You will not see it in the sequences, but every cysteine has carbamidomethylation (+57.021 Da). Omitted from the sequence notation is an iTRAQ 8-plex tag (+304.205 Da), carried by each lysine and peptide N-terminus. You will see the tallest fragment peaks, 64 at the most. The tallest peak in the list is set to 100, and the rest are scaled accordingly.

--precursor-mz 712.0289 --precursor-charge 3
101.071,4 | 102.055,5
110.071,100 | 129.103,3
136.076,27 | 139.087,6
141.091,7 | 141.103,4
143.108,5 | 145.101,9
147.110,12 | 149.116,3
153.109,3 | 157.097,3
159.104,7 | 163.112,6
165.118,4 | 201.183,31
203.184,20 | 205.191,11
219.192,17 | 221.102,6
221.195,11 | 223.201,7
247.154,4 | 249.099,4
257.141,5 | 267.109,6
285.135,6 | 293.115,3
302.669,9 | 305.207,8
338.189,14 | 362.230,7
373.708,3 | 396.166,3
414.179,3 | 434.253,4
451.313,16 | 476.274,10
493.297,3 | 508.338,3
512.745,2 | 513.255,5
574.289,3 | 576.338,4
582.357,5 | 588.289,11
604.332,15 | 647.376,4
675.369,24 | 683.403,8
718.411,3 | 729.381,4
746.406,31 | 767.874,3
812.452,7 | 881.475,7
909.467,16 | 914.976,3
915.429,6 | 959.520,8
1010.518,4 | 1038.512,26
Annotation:
y1+ +K: 451.313
y2+ +M: 582.357
y3+ +T: 683.403
y4+ +E: 812.452
y5+ +F: 959.520
b1+ +G: 362.230
b2+ +N: 476.274
b3+ +Q: 604.332
b4+ +A: 675.369
b5+ +A: 746.406
b6+ +Y: 909.467
b7+ +E: 1038.512
b8++ +H: 588.289
b5-NH3+: 729.381
a3+: 576.338
a4+: 647.376
a5+: 718.411
a6+: 881.475
a7+: 1010.518
int EH-H2O: 249.099
int HF-CO: 257.141
int EH: 267.109
int HF: 285.135
imm. Q: 101.071
imm. E: 102.055
imm. H: 110.071
imm. Y: 136.076
Top hit: GNQAAYEHFETMK (99%)
Modifications: only the fixed ones
Monoisotopic mass: 2133.0774 Da
Precursor mass error: -5.9 ppm
Matched intensity: 59%
Bond coverage: 12 of 12
Specificity: one end was not made by the enzyme
Residues the ladder does not order: none

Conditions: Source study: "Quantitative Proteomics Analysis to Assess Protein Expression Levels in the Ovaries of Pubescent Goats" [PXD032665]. This one is from Capra hircus. The sample: strain: Anhui white goat; material: ovary; itraq mix: prepubertal and pubertal ovaries. enzyme=trypsin. Note that the instrument was Q Exactive HF.